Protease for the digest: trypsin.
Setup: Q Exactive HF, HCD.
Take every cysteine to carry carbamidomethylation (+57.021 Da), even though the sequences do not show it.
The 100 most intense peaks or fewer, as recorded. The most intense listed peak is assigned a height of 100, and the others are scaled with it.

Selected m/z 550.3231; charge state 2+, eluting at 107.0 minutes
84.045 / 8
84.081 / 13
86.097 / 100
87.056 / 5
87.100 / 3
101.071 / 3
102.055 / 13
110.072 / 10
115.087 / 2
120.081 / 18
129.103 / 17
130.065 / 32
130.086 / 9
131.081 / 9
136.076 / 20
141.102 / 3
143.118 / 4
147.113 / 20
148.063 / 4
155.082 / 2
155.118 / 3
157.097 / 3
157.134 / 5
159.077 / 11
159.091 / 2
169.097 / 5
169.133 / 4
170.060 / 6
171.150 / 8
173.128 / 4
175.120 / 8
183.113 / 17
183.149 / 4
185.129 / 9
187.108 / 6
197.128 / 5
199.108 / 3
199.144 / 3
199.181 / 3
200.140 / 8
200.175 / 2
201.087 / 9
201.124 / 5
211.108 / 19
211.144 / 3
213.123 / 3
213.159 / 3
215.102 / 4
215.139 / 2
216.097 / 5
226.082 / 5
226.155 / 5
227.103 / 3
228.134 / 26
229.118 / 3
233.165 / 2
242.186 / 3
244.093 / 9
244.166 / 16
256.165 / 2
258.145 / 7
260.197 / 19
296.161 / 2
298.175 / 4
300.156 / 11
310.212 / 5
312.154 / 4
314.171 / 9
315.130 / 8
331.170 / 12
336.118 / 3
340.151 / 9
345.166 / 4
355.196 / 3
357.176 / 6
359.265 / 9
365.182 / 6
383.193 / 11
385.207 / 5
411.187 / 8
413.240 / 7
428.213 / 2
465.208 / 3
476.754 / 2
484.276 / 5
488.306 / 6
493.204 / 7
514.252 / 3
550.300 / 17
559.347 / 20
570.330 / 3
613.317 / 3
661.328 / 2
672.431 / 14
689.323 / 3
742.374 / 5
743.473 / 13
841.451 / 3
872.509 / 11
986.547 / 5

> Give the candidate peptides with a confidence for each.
{"LNEAIAEVLK": "confident"}

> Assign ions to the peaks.
84.045 immonium E-H2O; 84.081 immonium K-NH3; 86.097 immonium L/I; 87.056 immonium N; 87.100 immonium L/I M+1; 102.055 immonium E; 129.103 y1-H2O; 130.086 y1-NH3; 147.113 y1; 200.140 a2; 211.108 b2-NH3; 228.134 b2; 242.186 y2-H2O; 256.165 AIA internal; 260.197 y2; 296.161 EAI-H2O internal; 300.156 AEV internal; 314.171 EAI internal; 315.130 NEA internal; 340.151 b3-NH3; 357.176 b3; 359.265 y3; 385.207 EAIA internal; 411.187 b4-NH3; 413.240 IAEV internal; 428.213 b4; 488.306 y4; 559.347 y5; 672.431 y6; 743.473 y7; 872.509 y8; 986.547 y9

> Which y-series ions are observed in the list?
y1, y2, y3, y4, y5, y6, y7, y8 and y9.

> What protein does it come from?
Large ribosomal subunit protein uL1 (rpl-10a, Q9N4I4, Caenorhabditis elegans), residues 9 to 18.